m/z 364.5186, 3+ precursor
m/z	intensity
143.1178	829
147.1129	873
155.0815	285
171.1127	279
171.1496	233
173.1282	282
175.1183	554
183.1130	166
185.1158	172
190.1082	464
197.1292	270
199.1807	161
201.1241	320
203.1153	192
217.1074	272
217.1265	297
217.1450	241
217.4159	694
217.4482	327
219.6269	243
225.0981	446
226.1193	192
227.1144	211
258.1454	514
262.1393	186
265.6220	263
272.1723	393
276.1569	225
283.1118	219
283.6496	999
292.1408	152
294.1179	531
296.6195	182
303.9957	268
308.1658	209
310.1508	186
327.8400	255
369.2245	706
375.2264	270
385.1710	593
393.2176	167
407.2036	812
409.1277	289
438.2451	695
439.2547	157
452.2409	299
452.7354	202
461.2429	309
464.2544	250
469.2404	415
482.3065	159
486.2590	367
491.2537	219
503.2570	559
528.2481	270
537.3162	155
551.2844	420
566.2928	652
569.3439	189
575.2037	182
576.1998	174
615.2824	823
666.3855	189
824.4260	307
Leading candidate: QC[Carbamidomethyl]HPSLPPR, probability 0.90
Modified residues: carbamidomethylation on C2 | Formula: C46H74N16O13S | Mass error: -0.2 ppm | Explained intensity: 13% | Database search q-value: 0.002
Peak annotations:
175.1183 → y1+
272.1723 → y2+
369.2245 → y3+
185.1158 → y3++
482.3065 → y4+
569.3439 → y5+
666.3855 → y6+
393.2176 → y7-H2O++
409.1277 → b3-NH3+
296.6195 → b5-H2O++

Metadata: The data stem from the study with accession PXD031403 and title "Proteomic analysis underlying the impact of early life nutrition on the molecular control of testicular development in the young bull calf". The sample was obtained from Bos taurus. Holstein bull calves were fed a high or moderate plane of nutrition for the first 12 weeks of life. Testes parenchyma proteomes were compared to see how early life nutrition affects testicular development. Conditions of this sample: material: testes parenchyma. The digesting enzyme was trypsin. Which instrument and fragmentation? Q Exactive and HCD.